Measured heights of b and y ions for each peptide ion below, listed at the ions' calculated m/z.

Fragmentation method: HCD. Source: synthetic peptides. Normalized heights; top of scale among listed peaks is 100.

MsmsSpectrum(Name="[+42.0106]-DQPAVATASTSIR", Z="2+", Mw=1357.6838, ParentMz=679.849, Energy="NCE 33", ions=[
    (806.437, 100, "y(8)+"),
    (735.400, 47, "y(7)+"),
    (1073.595, 46, "y(11)+"),
    (286.103, 42, "b(2)+"),
    (905.505, 38, "y(9)+"),
    (383.156, 32, "b(3)+"),
    (454.193, 31, "b(4)+"),
    (634.352, 23, "y(6)+"),
    (537.301, 21, "y(11)++"),
    (976.542, 20, "y(10)+"),
    (563.315, 17, "y(5)+"),
    (175.119, 14, "y(1)+"),
    (553.262, 9, "b(5)+"),
    (476.283, 5, "y(4)+"),
    (375.235, 4, "y(3)+"),
    (288.203, 2, "y(2)+"),
    (624.299, 2, "b(6)+")
])

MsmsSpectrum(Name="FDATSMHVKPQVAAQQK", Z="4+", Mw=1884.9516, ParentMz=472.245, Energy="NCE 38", ions=[
    (869.484, 100, "y(8)+"),
    (545.304, 85, "y(5)+"),
    (263.103, 52, "b(2)+"),
    (474.267, 49, "y(4)+"),
    (147.113, 48, "y(1)+"),
    (644.373, 48, "y(6)+"),
    (275.171, 37, "y(2)+"),
    (997.579, 37, "y(9)+"),
    (617.357, 31, "y(11)++"),
    (435.246, 28, "y(8)++"),
    (411.907, 26, "y(11)+++"),
    (403.230, 17, "y(3)+"),
    (1096.647, 15, "y(10)+"),
    (499.293, 14, "y(9)++"),
    (726.393, 8, "y(13)++"),
    (682.877, 6, "y(12)++"),
    (772.431, 6, "y(7)+"),
    (334.140, 5, "b(3)+"),
    (518.280, 5, "y(14)+++"),
    (548.827, 5, "y(10)++")
])

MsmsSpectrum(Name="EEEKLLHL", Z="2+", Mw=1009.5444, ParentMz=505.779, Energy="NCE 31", ions=[
    (269.161, 100, "y(2)+"),
    (752.466, 45, "y(6)+"),
    (440.232, 36, "b(7)++"),
    (382.245, 35, "y(3)+"),
    (495.329, 29, "y(4)+"),
    (623.424, 27, "y(5)+"),
    (132.102, 26, "y(1)+"),
    (879.457, 19, "b(7)+"),
    (259.092, 18, "b(2)+"),
    (742.398, 15, "b(6)+"),
    (629.314, 12, "b(5)+"),
    (312.216, 8, "y(5)++"),
    (376.737, 7, "y(6)++")
])

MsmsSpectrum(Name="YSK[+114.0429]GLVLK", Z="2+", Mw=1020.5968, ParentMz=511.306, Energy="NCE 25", ions=[
    (529.371, 100, "y(5)+"),
    (147.113, 91, "y(1)+"),
    (771.509, 75, "y(6)+"),
    (858.541, 71, "y(7)+"),
    (429.774, 64, "y(7)++"),
    (260.197, 63, "y(2)+"),
    (251.103, 52, "b(2)+"),
    (875.499, 48, "b(7)+"),
    (762.414, 44, "b(6)+"),
    (386.258, 39, "y(6)++"),
    (359.265, 31, "y(3)+"),
    (663.346, 18, "b(5)+"),
    (472.349, 6, "y(4)+"),
    (550.262, 3, "b(4)+"),
    (381.711, 2, "b(6)++"),
    (438.253, 2, "b(7)++")
])

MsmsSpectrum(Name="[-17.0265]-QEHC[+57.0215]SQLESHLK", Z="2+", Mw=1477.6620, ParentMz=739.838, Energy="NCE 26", ions=[
    (610.243, 100, "b(10)++"),
    (619.801, 99, "y(10)++"),
    (378.141, 97, "b(3)+"),
    (666.786, 86, "b(11)++"),
    (941.505, 71, "y(8)+"),
    (538.171, 66, "b(4)+"),
    (1101.536, 62, "y(9)+"),
    (484.288, 60, "y(4)+"),
    (260.197, 47, "y(2)+"),
    (995.389, 46, "b(8)+"),
    (613.330, 40, "y(5)+"),
    (753.262, 40, "b(6)+"),
    (726.414, 38, "y(6)+"),
    (1082.421, 25, "b(9)+"),
    (147.113, 24, "y(1)+"),
    (866.346, 21, "b(7)+"),
    (625.203, 19, "b(5)+"),
    (397.256, 16, "y(3)+"),
    (854.473, 14, "y(7)+"),
    (1219.480, 14, "b(10)+")
])

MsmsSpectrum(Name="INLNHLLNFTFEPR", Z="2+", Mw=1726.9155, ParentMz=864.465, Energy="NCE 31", ions=[
    (1023.526, 100, "y(8)+"),
    (272.172, 97, "y(2)+"),
    (1136.610, 83, "y(9)+"),
    (910.442, 64, "y(7)+"),
    (228.134, 55, "b(2)+"),
    (592.320, 55, "b(5)+"),
    (705.404, 43, "b(6)+"),
    (1273.669, 32, "y(10)+"),
    (637.338, 25, "y(10)++"),
    (796.399, 24, "y(6)+"),
    (807.923, 23, "y(13)++"),
    (818.488, 23, "b(7)+"),
    (694.359, 21, "y(11)++"),
    (1387.712, 21, "y(11)+"),
    (649.330, 20, "y(5)+"),
    (750.902, 18, "y(12)++"),
    (341.218, 16, "b(3)+"),
    (548.283, 16, "y(4)+"),
    (1456.758, 12, "b(12)+"),
    (175.119, 11, "y(1)+"),
    (401.214, 8, "y(3)+"),
    (455.261, 8, "b(4)+"),
    (1500.796, 8, "y(12)+"),
    (932.531, 6, "b(8)+"),
    (1079.600, 6, "b(9)+"),
    (1180.647, 5, "b(10)+")
])

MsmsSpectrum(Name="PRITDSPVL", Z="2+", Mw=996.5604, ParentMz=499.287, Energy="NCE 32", ions=[
    (670.352, 100, "b(6)+"),
    (384.206, 38, "b(7)++"),
    (866.473, 26, "b(8)+"),
    (583.320, 20, "b(5)+"),
    (132.102, 18, "y(1)+"),
    (335.680, 13, "b(6)++"),
    (328.223, 4, "y(3)+"),
    (254.161, 2, "b(2)+"),
    (292.164, 2, "b(5)++"),
    (468.293, 2, "b(4)+"),
    (767.405, 2, "b(7)+")
])